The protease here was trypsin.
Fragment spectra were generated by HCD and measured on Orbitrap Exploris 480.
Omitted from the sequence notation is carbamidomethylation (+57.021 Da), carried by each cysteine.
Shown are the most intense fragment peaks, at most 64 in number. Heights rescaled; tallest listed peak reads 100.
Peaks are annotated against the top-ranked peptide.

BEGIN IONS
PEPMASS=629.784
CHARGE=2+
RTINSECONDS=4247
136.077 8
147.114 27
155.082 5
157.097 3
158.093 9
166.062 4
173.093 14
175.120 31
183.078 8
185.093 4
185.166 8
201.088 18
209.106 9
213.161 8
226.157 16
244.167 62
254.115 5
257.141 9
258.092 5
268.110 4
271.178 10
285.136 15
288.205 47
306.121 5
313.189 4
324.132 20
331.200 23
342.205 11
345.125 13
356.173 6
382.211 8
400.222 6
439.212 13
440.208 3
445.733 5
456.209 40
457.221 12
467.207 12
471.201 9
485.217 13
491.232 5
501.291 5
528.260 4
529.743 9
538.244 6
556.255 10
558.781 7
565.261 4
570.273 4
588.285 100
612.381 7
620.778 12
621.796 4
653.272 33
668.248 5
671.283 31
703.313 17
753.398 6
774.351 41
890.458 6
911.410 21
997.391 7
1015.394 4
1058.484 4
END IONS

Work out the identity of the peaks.
147.11 = y1 | 244.17 = y2 | 331.20 = y3 | 491.23 = y4 | 588.29 = y5 | 703.31 = y6 | 774.35 = y7 | 911.41 = y8 | 456.21 = y8²⁺ | 1058.48 = y9 | 529.74 = y9²⁺ | 565.26 = y10²⁺ | 201.09 = b2 | 485.22 = b4 | 556.26 = b5 | 671.28 = b6 | 1015.39 = b9 | 226.16 = y2-H2O | 313.19 = y3-H2O | 570.27 = y5-H2O | 183.08 = b2-H2O | 467.21 = b4-H2O | 538.24 = b5-H2O | 653.27 = b6-H2O | 997.39 = b9-H2O | 173.09 = a2 | 457.22 = a4 | 528.26 = a5 | 620.78 = parent-H2O²⁺ | 157.10 = int SP-CO | 185.09 = int SP | 209.11 = int HA | 257.14 = int FH-CO | 258.09 = int PC | 285.14 = int FH | 324.13 = int HAD | 345.13 = int PCS | 356.17 = int AFH | 471.20 = int FHAD

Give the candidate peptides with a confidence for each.
EAFHADPCSPK, probability 99%

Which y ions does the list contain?
y1, y2, y3, y4, y5, y6, y7, y8, y9 and y10.

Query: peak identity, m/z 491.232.
The peak at m/z 491.232 is assigned to y4, which represents the last 4 residues (CSPK), charge 1+.